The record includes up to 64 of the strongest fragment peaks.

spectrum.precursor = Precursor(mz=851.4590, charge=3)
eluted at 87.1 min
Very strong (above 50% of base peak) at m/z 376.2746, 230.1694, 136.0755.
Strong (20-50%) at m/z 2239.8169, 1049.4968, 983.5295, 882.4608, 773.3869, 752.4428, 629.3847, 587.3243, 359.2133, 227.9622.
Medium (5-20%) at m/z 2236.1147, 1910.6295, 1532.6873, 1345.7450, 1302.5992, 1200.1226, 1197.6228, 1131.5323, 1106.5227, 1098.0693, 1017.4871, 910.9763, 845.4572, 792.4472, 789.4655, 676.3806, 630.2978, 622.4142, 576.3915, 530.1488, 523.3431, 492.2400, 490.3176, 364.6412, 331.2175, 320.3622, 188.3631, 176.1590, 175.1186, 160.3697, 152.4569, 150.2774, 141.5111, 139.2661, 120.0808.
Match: [TMT6plex]-ELDEAFDK[TMT6plex]IEDLE[Carbamidomethyl]NK[TMT6plex]
ID confidence: highly likely, 90%
Alternative assignments: none close
Chemical formula: C104[13C]12H185N22[15N]3O38
Theoretical neutral mass: 2551.3626 Da
Bond coverage: 7 of 14
From protein: Myosin heavy chain, non-muscle (zip, Q99323)
Explained peaks: 120.0808 = imm(F); 230.1694 = tag ion; 331.2175 = a1; 359.2133 = b1; 376.2746 = y1; 490.3176 = y2; 587.3243 = b3; 676.3806 = y3; 752.4428 = y8 2+; 789.4655 = y4; 845.4572 = parent-H2O 3+; 882.4608 = b11 2+; 983.5295 = y12 2+; 1049.4968 = b7

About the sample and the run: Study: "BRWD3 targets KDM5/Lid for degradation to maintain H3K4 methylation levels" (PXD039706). Sample source (organism): Drosophila melanogaster. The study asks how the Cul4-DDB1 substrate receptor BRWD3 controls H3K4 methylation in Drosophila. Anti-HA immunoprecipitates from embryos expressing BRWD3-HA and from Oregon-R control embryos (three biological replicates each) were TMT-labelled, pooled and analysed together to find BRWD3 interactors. Conditions of this sample: material: embryos; time: 18-24 h after egg laying; extract: anti-HA immunoprecipitation; mixed conditions: BRWD3-HA IP and Oregon-R control IP, 3 replicates each. Digestion protease: trypsin. Fragmentation: HCD; instrument: Orbitrap Fusion.